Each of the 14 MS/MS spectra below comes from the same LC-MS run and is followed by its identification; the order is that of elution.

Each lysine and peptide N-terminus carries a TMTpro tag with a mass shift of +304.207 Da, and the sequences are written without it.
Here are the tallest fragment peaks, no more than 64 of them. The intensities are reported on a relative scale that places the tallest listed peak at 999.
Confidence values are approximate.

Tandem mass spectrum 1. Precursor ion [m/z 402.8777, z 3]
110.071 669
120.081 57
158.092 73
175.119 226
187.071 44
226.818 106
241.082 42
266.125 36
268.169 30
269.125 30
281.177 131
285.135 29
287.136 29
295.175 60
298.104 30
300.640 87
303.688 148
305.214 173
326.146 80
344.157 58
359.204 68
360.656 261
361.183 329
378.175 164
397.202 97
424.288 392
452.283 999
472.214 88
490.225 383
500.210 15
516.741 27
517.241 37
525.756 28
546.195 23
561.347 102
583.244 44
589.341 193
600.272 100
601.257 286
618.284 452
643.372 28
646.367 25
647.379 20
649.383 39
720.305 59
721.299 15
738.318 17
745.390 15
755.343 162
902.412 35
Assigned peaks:
175.119  y_1
361.183  y_3
490.225  y_4
618.284  y_5
755.343  y_6
378.175  y_6++
452.283  b_1
589.341  b_2
295.175  b_2++
359.204  b_3++
158.092  y_1-NH3
287.136  y_2-NH3
344.157  y_3-NH3
472.214  y_4-H2O
600.272  y_5-H2O
601.257  y_5-NH3
300.640  y_5-H2O++
738.318  y_6-NH3
424.288  a_1
561.347  a_2
397.202  precursor-NH3+++
187.071  int(EG)
266.125  int(HQ)
110.071  imm. H
120.081  imm. F
305.214  tag ion
Possible identities:
#1 FHQEGER, probability 99%
Calculated mass: 1205.6114 Da; Precursor mass error: -0.1 ppm; Explained intensity: 80%; Bond coverage: 5 of 6; Protein: FAD dependent oxidoreductase domain-containing protein (Bd3778, Q6MGY8); Protein positions: 154-160

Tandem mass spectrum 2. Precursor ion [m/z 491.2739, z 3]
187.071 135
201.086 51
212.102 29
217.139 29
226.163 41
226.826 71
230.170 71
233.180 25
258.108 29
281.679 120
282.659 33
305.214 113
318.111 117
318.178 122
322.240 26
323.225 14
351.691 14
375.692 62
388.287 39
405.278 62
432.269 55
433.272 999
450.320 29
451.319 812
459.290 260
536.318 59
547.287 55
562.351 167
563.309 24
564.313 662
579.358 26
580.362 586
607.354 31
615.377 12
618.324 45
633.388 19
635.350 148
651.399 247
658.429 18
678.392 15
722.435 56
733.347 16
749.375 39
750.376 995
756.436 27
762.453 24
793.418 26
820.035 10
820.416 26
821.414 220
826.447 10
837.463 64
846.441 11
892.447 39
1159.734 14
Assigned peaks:
451.319  y_1
226.163  y_1++
580.362  y_2
651.399  y_3
722.435  y_4
837.463  y_5
433.272  b_1
564.313  b_2
635.350  b_3
750.376  b_4
821.414  b_5
892.447  b_6
562.351  y_2-H2O
281.679  y_2-H2O++
633.388  y_3-H2O
547.287  b_2-NH3
618.324  b_3-NH3
733.347  b_4-NH3
405.278  a_1
536.318  a_2
607.354  a_3
793.418  a_5
187.071  int(AD)
201.086  int(AE)
258.108  int(ADA)
318.111  int(MAD)
305.214  tag ion
Possible identities:
#1 QMADAAEK, probability 99%
Calculated mass: 1470.7998 Da; Precursor mass error: +0.1 ppm; Explained intensity: 84%; Bond coverage: 7 of 7; Protein: Putative hydrolase (Bd0978, Q6MP85); Protein positions: 146-153

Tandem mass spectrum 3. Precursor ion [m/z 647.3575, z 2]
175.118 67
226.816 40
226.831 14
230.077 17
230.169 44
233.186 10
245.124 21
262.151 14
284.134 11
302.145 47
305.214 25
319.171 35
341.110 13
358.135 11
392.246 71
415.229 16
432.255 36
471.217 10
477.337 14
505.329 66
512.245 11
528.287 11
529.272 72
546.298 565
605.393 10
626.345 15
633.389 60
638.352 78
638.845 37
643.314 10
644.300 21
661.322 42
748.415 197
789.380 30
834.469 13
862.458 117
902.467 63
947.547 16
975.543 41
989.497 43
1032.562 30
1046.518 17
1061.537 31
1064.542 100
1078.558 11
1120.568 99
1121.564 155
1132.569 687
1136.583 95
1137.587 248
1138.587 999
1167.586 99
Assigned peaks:
175.118  y_1
262.151  y_2
319.171  y_3
432.255  y_4
546.298  y_5
661.322  y_6
789.380  y_7
902.467  y_8
392.246  b_1
505.329  b_2
633.389  b_3
748.415  b_4
862.458  b_5
975.543  b_6
1032.562  b_7
245.124  y_2-NH3
302.145  y_3-NH3
415.229  y_4-NH3
528.287  y_5-H2O
529.272  y_5-NH3
643.314  y_6-H2O
644.300  y_6-NH3
477.337  a_2
605.393  a_3
947.547  a_6
638.352  precursor-H2O++
638.845  precursor-NH3++
358.135  int(QDN)
471.217  int(LQDN)
305.214  tag ion
Possible identities:
#1 SLQDNLGSR, probability 99%
Calculated mass: 1292.7009 Da; Precursor mass error: -0.4 ppm; Explained intensity: 40%; Bond coverage: 8 of 8; Protein: Glycine zipper 2TM domain-containing protein (Bd1047, Q6MP21); Protein positions: 88-96

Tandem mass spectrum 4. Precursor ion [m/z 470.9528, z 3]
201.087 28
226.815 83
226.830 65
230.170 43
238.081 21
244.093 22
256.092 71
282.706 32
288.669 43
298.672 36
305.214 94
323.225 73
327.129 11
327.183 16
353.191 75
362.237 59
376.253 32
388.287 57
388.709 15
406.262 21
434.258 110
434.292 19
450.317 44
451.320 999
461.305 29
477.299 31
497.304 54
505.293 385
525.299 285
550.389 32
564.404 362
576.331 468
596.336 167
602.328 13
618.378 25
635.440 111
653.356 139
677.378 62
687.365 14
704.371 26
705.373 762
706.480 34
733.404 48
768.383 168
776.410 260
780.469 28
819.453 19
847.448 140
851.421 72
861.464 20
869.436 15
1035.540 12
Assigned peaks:
451.320  y_1
564.404  y_2
282.706  y_2++
635.440  y_3
706.480  y_4
434.258  b_1
505.293  b_2
576.331  b_3
705.373  b_4
776.410  b_5
847.448  b_6
434.292  y_1-NH3
687.365  b_4-H2O
406.262  a_1
477.299  a_2
677.378  a_4
819.453  a_6
201.087  int(AE)
305.214  tag ion
Possible identities:
#1 EAAEAALK, probability 99%
Calculated mass: 1409.8375 Da; Precursor mass error: -0.7 ppm; Explained intensity: 68%; Bond coverage: 7 of 7; Protein: histidine kinase (cheA, Q6MHS1); Protein positions: 188-195

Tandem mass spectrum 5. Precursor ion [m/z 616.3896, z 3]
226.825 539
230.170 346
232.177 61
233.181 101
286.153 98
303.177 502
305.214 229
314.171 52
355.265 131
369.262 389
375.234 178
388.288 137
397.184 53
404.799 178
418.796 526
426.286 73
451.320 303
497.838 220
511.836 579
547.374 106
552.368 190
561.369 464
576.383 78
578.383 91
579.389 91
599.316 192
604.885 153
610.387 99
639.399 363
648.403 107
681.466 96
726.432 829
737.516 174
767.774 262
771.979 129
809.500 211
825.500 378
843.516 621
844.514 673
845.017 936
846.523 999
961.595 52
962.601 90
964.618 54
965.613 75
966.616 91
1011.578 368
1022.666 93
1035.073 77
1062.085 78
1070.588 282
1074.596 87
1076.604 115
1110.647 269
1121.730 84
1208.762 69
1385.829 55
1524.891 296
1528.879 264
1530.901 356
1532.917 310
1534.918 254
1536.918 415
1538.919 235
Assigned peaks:
451.320  y_1
552.368  y_2
639.399  y_3
726.432  y_4
825.500  y_5
1011.578  y_6
1110.647  y_7
737.516  b_1
369.262  b_1++
418.796  b_2++
1022.666  b_3
511.836  b_3++
1121.730  b_4
561.369  b_4++
1208.762  b_5
604.885  b_5++
648.403  b_6++
610.387  precursor-H2O+++
305.214  tag ion
Possible identities:
#1 KVWVSSTK, probability 99%
Calculated mass: 1846.1498 Da; Precursor mass error: -1.5 ppm; Explained intensity: 35%; Bond coverage: 7 of 7; Protein: 3-oxoacyl-[acyl-carrier-protein] synthase 2 (fabF, Q6MLJ9); Protein positions: 338-345

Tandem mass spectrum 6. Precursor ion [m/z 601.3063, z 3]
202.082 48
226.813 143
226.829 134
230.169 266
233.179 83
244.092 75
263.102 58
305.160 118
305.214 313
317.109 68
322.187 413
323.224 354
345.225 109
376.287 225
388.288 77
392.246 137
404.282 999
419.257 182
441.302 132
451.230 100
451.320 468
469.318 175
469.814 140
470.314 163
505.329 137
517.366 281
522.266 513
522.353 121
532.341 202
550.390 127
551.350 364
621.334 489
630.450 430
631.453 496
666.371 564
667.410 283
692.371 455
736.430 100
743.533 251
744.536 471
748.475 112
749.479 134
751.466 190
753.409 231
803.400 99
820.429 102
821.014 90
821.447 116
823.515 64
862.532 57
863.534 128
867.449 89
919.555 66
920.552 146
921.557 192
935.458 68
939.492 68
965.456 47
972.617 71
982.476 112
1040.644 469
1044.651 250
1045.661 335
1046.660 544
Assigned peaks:
322.187  y_2
451.230  y_3
522.266  y_4
621.334  y_5
692.371  y_6
820.429  y_7
935.458  y_8
404.282  b_1
551.350  b_2
666.371  b_3
753.409  b_4
867.449  b_5
982.476  b_6
305.160  y_2-NH3
803.400  y_7-NH3
965.456  b_6-NH3
376.287  a_1
317.109  int(DSN)
305.214  tag ion
Possible identities:
#1 VFDSNDQAVAEFR, probability 99%
Calculated mass: 1800.8967 Da; Precursor mass error: +0.2 ppm; Explained intensity: 38%; Bond coverage: 11 of 12; Protein: DUF4442 domain-containing protein (Bd3581, Q6MHG4); Protein positions: 183-195
Another precursor seems to contribute: VILLHGPVGSAK, 3+, precursor 600.38. Ions: y_1 451.320, b_2 517.366, y_2 522.353, b_3 630.450, b_4 743.533, y_6 862.532, y_7 919.555

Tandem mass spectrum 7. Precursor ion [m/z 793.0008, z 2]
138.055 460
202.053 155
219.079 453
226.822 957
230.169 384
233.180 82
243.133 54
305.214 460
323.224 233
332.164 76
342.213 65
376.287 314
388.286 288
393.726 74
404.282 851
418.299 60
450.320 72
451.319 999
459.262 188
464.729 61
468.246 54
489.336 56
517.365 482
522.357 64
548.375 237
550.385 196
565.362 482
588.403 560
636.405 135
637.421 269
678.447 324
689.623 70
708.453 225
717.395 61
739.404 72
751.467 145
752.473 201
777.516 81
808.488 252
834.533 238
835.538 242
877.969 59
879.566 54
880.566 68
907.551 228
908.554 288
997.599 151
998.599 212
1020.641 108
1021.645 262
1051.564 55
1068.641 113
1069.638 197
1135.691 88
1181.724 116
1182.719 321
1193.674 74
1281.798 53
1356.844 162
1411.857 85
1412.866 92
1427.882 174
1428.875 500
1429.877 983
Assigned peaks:
451.319  y_1
565.362  y_2
678.447  y_3
777.516  y_4
834.533  y_5
997.599  y_6
1068.641  y_7
1181.724  y_8
404.282  b_1
517.365  b_2
588.403  b_3
751.467  b_4
808.488  b_5
907.551  b_6
1020.641  b_7
376.287  a_1
879.566  a_6
305.214  tag ion
835.538  y_5 13C
Possible identities:
#1 VLAYGVINK, probability 99%
Calculated mass: 1583.9896 Da; Precursor mass error: -1.6 ppm; Explained intensity: 41%; Bond coverage: 8 of 8; Protein: VWFA domain-containing protein (Bd2368, Q6MKM0); Protein positions: 207-215

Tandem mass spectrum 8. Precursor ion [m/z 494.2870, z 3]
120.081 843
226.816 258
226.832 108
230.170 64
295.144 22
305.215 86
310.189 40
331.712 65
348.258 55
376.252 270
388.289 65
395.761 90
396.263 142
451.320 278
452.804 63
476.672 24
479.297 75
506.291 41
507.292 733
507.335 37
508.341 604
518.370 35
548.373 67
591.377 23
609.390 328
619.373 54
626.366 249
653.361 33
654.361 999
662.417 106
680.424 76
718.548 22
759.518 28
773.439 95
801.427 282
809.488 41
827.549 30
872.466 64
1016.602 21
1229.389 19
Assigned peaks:
451.320  y_1
508.341  y_2
609.390  y_3
680.424  y_4
376.252  b_1
507.292  b_2
654.361  b_3
801.427  b_4
872.466  b_5
591.377  y_3-H2O
662.417  y_4-H2O
331.712  y_4-H2O++
809.488  y_5-H2O
348.258  a_1
479.297  a_2
626.366  a_3
773.439  a_4
295.144  int(FF)
120.081  imm. F
305.215  tag ion
Possible identities:
#1 AMFFATGK, probability 99%
Calculated mass: 1479.8405 Da; Precursor mass error: -0.9 ppm; Explained intensity: 81%; Bond coverage: 7 of 7; Protein: Putative polysaccharide deacetylase (Bd3279, Q6MI90); Protein positions: 198-205

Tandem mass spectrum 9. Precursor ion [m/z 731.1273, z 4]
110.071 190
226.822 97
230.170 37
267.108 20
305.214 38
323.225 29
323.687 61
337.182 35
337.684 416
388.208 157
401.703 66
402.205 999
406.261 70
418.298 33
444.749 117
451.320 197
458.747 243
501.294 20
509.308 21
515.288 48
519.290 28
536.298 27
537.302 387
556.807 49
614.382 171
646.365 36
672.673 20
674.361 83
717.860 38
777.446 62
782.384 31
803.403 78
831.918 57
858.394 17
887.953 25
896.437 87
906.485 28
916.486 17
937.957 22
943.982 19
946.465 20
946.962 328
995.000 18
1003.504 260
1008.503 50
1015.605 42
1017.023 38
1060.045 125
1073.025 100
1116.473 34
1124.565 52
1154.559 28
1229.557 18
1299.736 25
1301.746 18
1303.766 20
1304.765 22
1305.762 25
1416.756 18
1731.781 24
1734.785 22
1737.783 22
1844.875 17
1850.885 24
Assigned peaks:
451.320  y_1
614.382  y_2
777.446  y_3
906.485  y_4
717.860  y_8++
782.384  y_9++
831.918  y_10++
896.437  y_11++
946.962  y_12++
1003.504  y_13++
1060.045  y_14++
1124.565  y_15++
406.261  b_1
537.302  b_2
674.361  b_3
337.684  b_3++
803.403  b_4
402.205  b_4++
916.486  b_5
458.747  b_5++
515.288  b_6++
943.982  b_13++
1008.503  b_14++
672.673  b_14+++
1073.025  b_15++
1154.559  b_16++
937.957  y_12-H2O++
995.000  y_13-NH3++
519.290  b_2-H2O
556.807  b_7-H2O++
509.308  a_2
646.365  a_3
267.108  int(HE)
110.071  imm. H
305.214  tag ion
Possible identities:
#1 TMHEIITEVERNEEEYYK, probability 99%
Calculated mass: 2920.4774 Da; Precursor mass error: +0.9 ppm; Explained intensity: 80%; Bond coverage: 15 of 17; Protein: Pyruvate kinase (pykA, Q6MLB5); Protein positions: 327-344

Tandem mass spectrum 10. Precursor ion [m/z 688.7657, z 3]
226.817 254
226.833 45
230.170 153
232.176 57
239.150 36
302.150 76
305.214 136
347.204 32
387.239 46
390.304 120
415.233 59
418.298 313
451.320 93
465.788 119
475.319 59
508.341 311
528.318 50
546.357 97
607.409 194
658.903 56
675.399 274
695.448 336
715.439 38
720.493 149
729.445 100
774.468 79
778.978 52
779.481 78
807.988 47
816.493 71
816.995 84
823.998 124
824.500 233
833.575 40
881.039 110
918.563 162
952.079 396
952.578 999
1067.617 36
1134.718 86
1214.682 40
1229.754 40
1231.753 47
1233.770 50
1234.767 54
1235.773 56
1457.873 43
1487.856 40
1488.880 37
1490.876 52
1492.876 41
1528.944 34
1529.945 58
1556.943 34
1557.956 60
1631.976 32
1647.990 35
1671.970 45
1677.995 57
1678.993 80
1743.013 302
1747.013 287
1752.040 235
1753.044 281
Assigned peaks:
451.320  y_1
508.341  y_2
607.409  y_3
720.493  y_4
833.575  y_5
1134.718  y_8
695.448  y_10++
823.998  y_13++
418.298  b_1
475.319  b_2
546.357  b_3
675.399  b_4
774.468  b_5
465.788  b_6++
1457.873  b_11
729.445  b_11++
1556.943  b_12
778.978  b_12++
1067.617  b_8-NH3
1214.682  b_9-NH3
390.304  a_1
1528.944  a_12
302.150  int(PGF)
415.233  int(PGFI)
528.318  int(PGFIL)
305.214  tag ion
779.481  b_12++ 13C
824.500  y_13++ 13C
1529.945  a_12 13C
1557.956  b_12 13C
Possible identities:
#1 IGAEVRPGFILVGK, probability 99%
Calculated mass: 2063.2752 Da; Precursor mass error: +0.0 ppm; Explained intensity: 44%; Bond coverage: 11 of 13; Protein: DNA-directed RNA polymerase subunit beta (rpoB, Q6MJ09); Protein positions: 895-908

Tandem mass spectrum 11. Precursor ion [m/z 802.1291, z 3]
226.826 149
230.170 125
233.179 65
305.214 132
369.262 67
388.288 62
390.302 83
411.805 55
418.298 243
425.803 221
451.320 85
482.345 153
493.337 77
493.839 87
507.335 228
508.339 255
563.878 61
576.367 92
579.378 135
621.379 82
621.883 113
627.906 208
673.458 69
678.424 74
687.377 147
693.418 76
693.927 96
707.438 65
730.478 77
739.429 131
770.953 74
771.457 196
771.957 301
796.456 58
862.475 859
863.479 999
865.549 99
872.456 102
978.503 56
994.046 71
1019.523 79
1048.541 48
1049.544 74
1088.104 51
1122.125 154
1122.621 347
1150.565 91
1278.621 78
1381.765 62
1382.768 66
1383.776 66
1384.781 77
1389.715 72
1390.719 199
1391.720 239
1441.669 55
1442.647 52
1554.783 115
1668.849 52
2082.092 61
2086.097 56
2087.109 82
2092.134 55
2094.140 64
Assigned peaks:
687.377  y_6
872.456  y_8
1019.523  y_9
1150.565  y_10
1278.621  y_11
1554.783  y_13
369.262  b_1++
425.803  b_2++
482.345  b_3++
563.878  b_4++
627.906  b_5++
796.456  precursor-NH3+++
305.214  tag ion
Possible identities:
#1 KLLYQMFANPTVTNR, probability 99%
Calculated mass: 2403.3594 Da; Precursor mass error: +2.5 ppm; Explained intensity: 18%; Bond coverage: 8 of 14; Protein: Two-component response regulator (Bd2402, Q6MKI8); Protein positions: 137-151

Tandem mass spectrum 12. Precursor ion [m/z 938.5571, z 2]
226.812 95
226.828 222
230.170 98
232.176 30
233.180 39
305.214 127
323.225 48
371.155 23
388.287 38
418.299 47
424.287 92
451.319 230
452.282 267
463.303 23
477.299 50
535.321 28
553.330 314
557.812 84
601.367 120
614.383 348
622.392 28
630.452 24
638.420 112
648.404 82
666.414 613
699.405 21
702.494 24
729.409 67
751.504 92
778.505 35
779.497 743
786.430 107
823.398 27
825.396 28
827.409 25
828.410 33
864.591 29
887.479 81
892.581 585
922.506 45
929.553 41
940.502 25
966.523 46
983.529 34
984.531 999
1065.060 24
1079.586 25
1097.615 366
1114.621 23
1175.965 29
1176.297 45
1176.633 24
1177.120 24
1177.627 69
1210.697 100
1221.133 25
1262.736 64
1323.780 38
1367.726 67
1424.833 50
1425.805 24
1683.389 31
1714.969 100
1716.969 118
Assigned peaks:
451.319  y_1
614.383  y_2
729.409  y_3
786.430  y_4
887.479  y_5
984.531  y_6
1097.615  y_7
1210.697  y_8
1323.780  y_9
1424.833  y_10
452.282  b_1
553.330  b_2
666.414  b_3
779.497  b_4
892.581  b_5
1262.736  b_9
1425.805  b_10
966.523  y_6-H2O
535.321  b_2-H2O
648.404  b_3-H2O
424.287  a_1
638.420  a_3
751.504  a_4
864.591  a_5
929.553  precursor-H2O++
371.155  int(PTGD)
305.214  tag ion
Possible identities:
#1 FTLILPTGDYK, probability 99%
Calculated mass: 1875.1003 Da; Precursor mass error: -0.3 ppm; Explained intensity: 75%; Bond coverage: 10 of 10; Protein: Transporter (Bd0260, Q6MR39); Protein positions: 116-126

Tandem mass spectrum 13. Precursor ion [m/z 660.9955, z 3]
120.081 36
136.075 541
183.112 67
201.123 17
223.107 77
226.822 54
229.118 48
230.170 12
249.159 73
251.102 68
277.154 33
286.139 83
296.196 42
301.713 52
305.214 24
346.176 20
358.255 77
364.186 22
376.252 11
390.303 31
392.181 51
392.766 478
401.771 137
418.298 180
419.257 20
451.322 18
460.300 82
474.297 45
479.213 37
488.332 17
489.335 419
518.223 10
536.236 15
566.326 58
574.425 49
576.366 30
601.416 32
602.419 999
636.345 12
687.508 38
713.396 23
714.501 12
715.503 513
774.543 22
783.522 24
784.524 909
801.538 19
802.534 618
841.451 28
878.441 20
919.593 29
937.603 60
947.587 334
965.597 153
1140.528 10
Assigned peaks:
636.345  y_5
878.441  y_7
1140.528  y_9
419.257  b_1
566.326  b_2
713.396  b_3
841.451  b_4
120.081  imm. F
305.214  tag ion
Possible identities:
#1 NFFQMMNQTVNFR, probability 90%
Calculated mass: 1979.9671 Da; Precursor mass error: -1.2 ppm; Explained intensity: 3%; Bond coverage: 6 of 12

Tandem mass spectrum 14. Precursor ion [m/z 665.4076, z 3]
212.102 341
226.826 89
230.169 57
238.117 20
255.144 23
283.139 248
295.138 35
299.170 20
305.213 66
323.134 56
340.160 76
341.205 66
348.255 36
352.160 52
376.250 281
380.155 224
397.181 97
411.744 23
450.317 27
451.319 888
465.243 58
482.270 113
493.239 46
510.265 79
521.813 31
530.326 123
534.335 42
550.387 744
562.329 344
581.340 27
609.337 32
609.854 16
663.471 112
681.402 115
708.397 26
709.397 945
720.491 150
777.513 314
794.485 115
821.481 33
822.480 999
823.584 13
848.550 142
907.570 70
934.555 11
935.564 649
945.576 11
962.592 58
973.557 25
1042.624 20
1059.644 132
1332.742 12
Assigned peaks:
451.319  y_1
550.387  y_2
663.471  y_3
720.491  y_4
777.513  y_5
848.550  y_6
962.592  y_7
1059.644  y_8
530.326  y_8++
376.250  b_1
562.329  b_2
709.397  b_3
822.480  b_4
935.564  b_5
1042.624  y_8-NH3
521.813  y_8-NH3++
348.255  a_1
534.335  a_2
681.402  a_3
794.485  a_4
907.570  a_5
212.102  int(PN)
283.139  int(PNA)
299.170  int(AGGL)
340.160  int(PNAG)
397.181  int(PNAGG)
510.265  int(PNAGGL)
305.213  tag ion
Possible identities:
#1 AWFLLPNAGGLVK, probability 99%
Calculated mass: 1993.2010 Da; Precursor mass error: -0.0 ppm; Explained intensity: 87%; Bond coverage: 12 of 12; Protein: ABC-type organic solvent transporter, solute-binding periplasmic protein (Bd3120, Q6MIN3); Protein positions: 42-54

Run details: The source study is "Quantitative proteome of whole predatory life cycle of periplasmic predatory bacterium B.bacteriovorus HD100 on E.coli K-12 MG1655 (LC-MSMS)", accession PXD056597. The origin of the sample is Bdellovibrio bacteriovorus HD100. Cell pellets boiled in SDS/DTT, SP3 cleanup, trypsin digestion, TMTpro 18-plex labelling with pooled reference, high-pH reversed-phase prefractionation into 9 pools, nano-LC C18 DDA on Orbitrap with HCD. The sample: strain: HD100 and K-12 MG1655; material: cell pellet; genotype: wild type; medium: Ca/HEPES buffer. The protein sample was treated with trypsin for digestion. Spectra were acquired on Orbitrap Fusion Lumos.